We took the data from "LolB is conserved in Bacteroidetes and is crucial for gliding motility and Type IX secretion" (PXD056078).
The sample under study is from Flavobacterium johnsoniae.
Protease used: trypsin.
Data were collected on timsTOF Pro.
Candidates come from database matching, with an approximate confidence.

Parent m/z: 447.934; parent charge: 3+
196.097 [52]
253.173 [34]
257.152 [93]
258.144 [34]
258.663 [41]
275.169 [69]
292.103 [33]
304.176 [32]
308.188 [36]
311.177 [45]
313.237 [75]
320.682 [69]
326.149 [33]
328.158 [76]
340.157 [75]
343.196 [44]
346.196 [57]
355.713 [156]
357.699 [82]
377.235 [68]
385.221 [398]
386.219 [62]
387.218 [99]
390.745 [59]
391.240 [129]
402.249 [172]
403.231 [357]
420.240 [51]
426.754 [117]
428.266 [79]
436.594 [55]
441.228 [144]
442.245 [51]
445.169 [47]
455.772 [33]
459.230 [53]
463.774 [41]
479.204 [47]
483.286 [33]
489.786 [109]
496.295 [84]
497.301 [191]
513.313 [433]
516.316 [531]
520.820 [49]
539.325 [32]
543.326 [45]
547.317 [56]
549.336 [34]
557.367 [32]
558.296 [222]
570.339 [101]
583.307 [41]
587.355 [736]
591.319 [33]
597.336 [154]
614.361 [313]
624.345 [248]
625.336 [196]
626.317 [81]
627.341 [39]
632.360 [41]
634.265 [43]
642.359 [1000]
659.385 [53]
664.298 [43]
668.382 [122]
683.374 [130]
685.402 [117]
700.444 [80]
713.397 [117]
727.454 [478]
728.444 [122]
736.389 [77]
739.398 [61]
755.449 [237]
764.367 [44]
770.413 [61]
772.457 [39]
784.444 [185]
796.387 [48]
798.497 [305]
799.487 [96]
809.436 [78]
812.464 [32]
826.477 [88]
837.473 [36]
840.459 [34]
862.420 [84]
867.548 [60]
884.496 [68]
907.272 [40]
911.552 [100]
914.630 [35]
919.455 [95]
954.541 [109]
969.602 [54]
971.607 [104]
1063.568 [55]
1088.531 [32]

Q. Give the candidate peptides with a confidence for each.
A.
- RIDKEIALGAQK (0.99)

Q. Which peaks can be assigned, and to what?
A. 275.169 [y2], 403.231 [y4], 516.316 [y5], 258.663 [y5++], 587.355 [y6], 700.444 [y7], 385.221 [b3], 513.313 [b4], 642.359 [b5], 755.449 [b6], 826.477 [b7], 258.144 [y2-NH3], 812.464 [y8-NH3], 496.295 [b4-NH3], 624.345 [b5-H2O], 625.336 [b5-NH3], 809.436 [b7-NH3], 489.786 [b9-H2O++], 614.361 [a5], 727.454 [a6]

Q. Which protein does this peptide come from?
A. tRNA (guanosine(18)-2'-O)-methyltransferase (trmH, A0A1M6WMH3), residues 71 to 82.

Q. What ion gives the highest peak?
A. The annotation at m/z 642.359 is b5, which stands for the first 5 residues (RIDKE), charge 1+.

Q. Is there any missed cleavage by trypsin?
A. Yes; the enzyme missed 2, after R1 and K4.

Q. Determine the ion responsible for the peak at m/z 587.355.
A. The ion y6 accounts for m/z 587.355: the last 6 residues (ALGAQK), charge 1+.